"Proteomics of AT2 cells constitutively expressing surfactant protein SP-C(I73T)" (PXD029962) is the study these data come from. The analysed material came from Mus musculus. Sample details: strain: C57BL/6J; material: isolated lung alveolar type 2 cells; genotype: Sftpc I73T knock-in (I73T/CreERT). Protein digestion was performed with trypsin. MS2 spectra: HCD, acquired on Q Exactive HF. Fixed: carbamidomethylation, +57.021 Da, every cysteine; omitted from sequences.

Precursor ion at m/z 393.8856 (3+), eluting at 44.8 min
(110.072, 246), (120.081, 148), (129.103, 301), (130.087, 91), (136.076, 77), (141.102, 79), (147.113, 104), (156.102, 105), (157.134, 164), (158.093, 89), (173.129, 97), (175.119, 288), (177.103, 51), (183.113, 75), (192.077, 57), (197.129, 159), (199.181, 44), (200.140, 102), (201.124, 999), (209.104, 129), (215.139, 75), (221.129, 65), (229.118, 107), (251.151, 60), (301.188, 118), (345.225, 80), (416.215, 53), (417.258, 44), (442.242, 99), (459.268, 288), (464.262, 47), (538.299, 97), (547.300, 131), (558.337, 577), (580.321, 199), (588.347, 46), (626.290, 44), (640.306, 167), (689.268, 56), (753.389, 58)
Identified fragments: 147.113 y1, 301.188 y3, 416.215 y4, 640.306 y6, 753.389 y7, 129.103 y1-H2O, 130.087 y1-NH3, 215.139 a2, 110.072 imm H
Top candidate: ELAIISHDGPK
Estimated confidence: secure, 99%
Close rivals: none close
Theoretical neutral mass: 1178.6295 Da
Share of listed intensity explained: 21%
Bonds covered: 5 of 10
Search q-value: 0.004